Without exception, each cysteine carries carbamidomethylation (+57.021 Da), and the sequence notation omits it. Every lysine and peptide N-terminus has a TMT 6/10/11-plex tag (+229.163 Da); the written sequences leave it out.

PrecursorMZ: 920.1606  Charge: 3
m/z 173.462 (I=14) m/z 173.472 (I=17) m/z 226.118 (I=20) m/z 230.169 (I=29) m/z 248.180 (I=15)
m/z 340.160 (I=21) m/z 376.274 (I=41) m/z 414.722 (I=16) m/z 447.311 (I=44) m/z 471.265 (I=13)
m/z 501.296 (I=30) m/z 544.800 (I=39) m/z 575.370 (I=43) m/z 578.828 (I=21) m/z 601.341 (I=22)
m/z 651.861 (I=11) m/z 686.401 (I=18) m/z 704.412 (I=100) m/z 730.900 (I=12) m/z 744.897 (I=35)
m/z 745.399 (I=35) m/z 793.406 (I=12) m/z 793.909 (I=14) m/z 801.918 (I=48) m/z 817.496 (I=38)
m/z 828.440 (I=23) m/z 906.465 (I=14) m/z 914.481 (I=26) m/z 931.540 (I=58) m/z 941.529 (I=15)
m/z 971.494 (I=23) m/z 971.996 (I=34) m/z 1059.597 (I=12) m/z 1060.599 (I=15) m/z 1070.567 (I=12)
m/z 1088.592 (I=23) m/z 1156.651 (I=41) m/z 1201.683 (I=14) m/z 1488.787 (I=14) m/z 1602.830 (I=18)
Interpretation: RDPTEIFITGENPQNIEQAK
Match confidence: 99%
Calculated mass: 2757.4703 Da | Error: -3.7 ppm | Matched intensity: 92% | Bonds covered: 15 of 19 | From protein: KH RNA-binding domain-containing protein (CTHT_0029580, G0S8E3) | Species: Chaetomium thermophilum | Measured neutral mass: 2757.460 Da | Stretches of unproven order: R1-D2, P3-E5, G10-E11
Annotation: 226.12 is internal PQ; 230.17 is intact tag; 340.16 is internal NPQ; 376.27 is y1; 414.72 is b5^2; 447.31 is y2; 471.27 is b6^2; 501.30 is b2; 544.80 is b7^2; 575.37 is y3; 578.83 is y8^2; 601.34 is b8^2; 651.86 is b9^2; 686.40 is y4-H2O; 704.41 is y4; 744.90 is b11^2; 745.40 is b11^2 M+1; 793.41 is b12-NH3^2; 793.91 is b12-NH3^2 M+1; 801.92 is b12^2; 817.50 is y5; 828.44 is b5; 914.48 is b14^2; 931.54 is y6; 941.53 is b6; 971.49 is b15^2; 972.00 is b15^2 M+1; 1059.60 is y7; 1060.60 is a7; 1088.59 is b7; 1156.65 is y8; 1201.68 is b8; 1488.79 is b11; 1602.83 is b12

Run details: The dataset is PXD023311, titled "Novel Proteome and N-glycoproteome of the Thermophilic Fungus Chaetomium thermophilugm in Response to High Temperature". The sample was sourced from Thermochaetoides thermophila. Recorded for this sample: strain: CGMCC 3.17990; material: mycelium; medium: CCM medium; time: 3 days growth; temperature: 30, 50 and 55 °C mixed in one TMT set; fraction: 13. enzyme=trypsin. Which instrument and fragmentation? Q Exactive Plus and HCD.